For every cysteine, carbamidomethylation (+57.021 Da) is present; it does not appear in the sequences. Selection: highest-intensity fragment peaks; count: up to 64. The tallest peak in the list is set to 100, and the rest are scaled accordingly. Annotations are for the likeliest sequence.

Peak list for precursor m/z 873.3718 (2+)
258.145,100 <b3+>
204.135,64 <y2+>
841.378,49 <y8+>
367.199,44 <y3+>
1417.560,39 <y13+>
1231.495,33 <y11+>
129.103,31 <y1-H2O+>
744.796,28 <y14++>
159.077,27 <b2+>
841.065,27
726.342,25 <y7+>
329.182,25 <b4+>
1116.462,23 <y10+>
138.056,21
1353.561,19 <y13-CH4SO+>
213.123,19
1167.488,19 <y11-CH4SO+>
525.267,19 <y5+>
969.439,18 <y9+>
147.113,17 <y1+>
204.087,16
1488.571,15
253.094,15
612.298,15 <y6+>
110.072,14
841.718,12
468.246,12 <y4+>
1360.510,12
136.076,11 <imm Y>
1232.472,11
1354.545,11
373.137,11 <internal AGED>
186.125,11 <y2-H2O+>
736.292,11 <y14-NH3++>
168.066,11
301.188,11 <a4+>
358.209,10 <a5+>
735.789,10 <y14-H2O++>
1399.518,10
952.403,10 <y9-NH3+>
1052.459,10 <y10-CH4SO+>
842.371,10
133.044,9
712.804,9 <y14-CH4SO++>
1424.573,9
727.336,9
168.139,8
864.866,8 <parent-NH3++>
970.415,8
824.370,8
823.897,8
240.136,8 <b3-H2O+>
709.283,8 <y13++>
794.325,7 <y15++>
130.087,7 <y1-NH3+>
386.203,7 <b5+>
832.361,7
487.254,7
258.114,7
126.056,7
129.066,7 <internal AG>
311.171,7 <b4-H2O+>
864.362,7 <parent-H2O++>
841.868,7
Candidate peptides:
- TGVAGEDM[Oxidation]QDNSGTYGK	99%
Molecular formula: C69H108N20O31S | Calculated mass: 1744.7210 Da | Error: +4.6 ppm | Matched intensity: 72% | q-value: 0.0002 | Source protein: Protein kinase C delta type (PRKCD, Q05655) | Location: 320-336 | Stretches of unproven order: T1-G2

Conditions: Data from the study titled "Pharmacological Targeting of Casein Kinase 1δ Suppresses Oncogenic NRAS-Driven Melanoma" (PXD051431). Sample origin: Homo sapiens. enzyme=trypsin. Peptides were fragmented with HCD and the spectra were recorded on Q Exactive.